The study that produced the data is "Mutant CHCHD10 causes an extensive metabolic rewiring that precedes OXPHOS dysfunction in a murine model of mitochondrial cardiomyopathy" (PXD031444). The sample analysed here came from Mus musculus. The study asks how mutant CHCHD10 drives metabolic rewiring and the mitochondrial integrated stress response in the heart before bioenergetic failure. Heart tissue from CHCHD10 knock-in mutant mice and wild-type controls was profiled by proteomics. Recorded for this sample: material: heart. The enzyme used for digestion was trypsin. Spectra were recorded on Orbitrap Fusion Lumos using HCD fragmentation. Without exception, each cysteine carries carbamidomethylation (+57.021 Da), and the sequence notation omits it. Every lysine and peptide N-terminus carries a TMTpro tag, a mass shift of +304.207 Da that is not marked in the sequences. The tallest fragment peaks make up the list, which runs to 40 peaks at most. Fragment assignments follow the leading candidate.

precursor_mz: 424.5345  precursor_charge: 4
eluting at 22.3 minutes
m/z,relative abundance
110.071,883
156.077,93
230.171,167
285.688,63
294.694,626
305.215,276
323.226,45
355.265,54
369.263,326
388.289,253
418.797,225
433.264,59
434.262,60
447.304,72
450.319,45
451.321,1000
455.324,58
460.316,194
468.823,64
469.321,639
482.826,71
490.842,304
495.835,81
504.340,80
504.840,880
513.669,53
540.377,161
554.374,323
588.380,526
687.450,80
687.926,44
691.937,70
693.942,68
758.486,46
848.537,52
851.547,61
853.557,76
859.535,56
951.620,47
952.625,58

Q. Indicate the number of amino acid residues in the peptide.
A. 7 residues.

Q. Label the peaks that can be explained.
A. 451.321 (y1+ +K), 588.380 (y2+ +H), 294.694 (y2++), 687.450 (y3+ +V), 758.486 (y4+ +A), 859.535 (y5+ +T), 369.263 (b1++ +K), 418.797 (b2++ +V), 469.321 (b3++ +T), 504.840 (b4++ +A), 554.374 (b5++ +V), 460.316 (b3-H2O++), 495.835 (b4-H2O++), 110.071 (immonium H), 305.215 (whole tag)

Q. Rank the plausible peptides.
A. KVTAVHK
Estimated probability: 0.99

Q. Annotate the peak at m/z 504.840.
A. The peak at m/z 504.840 comes from b4++, that is, the first 4 residues (KVTA), charge 2+.